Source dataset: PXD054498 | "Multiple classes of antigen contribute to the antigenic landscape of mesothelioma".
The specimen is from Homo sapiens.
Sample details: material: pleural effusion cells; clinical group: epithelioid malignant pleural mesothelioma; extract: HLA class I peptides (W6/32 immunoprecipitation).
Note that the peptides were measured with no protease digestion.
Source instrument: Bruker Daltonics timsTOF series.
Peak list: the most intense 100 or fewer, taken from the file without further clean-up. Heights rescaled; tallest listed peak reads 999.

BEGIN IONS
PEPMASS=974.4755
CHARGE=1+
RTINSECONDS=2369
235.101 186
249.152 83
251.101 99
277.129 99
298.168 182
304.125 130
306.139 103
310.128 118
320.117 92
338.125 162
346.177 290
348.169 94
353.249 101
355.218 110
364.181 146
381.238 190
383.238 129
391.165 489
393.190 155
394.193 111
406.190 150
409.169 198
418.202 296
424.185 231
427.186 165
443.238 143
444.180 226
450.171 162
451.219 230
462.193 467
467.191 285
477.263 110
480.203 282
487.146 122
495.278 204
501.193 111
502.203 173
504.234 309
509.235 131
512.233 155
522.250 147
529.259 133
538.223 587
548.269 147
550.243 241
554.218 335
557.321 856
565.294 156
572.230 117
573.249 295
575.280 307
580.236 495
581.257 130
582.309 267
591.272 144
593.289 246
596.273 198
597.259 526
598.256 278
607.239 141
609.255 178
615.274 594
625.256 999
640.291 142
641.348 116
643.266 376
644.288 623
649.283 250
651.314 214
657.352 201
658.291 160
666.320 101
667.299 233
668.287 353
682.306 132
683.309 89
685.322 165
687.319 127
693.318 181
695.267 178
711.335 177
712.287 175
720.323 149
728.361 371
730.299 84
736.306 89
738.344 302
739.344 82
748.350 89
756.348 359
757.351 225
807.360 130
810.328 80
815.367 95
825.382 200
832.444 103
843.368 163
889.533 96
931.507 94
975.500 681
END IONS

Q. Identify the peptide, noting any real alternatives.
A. {"YAASSYLSL": 0.99}

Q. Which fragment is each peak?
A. 495.278 [y4], 582.309 [y5 +S], 235.101 [b2 +YA], 306.139 [b3 +A], 480.203 [b5 +SS], 643.266 [b6 +Y], 756.348 [b7 +L], 843.368 [b8 +S], 477.263 [y4-H2O], 651.314 [y6-H2O], 462.193 [b5-H2O], 625.256 [b6-H2O], 738.344 [b7-H2O], 825.382 [b8-H2O], 615.274 [a6], 728.361 [a7], 320.117 [int(SSY-H2O)], 338.125 [int(SSY)], 346.177 [int(SYL-H2O)], 364.181 [int(SYL)], 409.169 [int(ASSY)], 451.219 [int(SSYL)], 739.344 [b7-H2O 13C], 757.351 [b7 13C]